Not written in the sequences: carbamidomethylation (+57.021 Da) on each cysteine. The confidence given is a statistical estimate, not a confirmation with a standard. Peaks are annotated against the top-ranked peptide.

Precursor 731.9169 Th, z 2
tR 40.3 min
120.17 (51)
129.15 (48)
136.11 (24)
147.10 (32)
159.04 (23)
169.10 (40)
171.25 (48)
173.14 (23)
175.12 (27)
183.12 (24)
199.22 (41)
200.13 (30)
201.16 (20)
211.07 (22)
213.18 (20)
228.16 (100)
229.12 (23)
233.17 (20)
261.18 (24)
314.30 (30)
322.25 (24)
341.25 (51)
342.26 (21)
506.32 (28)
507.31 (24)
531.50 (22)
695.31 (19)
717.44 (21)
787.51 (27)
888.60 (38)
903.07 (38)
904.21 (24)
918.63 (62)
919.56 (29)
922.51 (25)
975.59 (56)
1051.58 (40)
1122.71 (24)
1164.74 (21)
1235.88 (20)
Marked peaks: b_2 228.16; y_10 975.59; imm. F 120.17; b_3 341.25; y_1-H2O 129.15; y_9 888.60; y_1 147.10; y_8 787.51; y_11 1122.71; b_2-NH3 211.07; y_12 1235.88
First choice: INLFSTGGTAQILK (90%)
Calculated monoisotopic mass: 1461.8191 Da | Precursor error: +0.1 ppm | Explained intensity: 37% | Source protein: Bifunctional purine biosynthesis protein PurH (purH, P57143)

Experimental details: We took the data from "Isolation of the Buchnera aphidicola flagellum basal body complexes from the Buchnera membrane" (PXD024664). Species: Buchnera aphidicola str. APS (Acyrthosiphon pisum). enzyme=trypsin. Tandem mass spectra were obtained on Orbitrap Fusion. Low-resolution MS/MS; allow 0.5 m/z on fragment masses.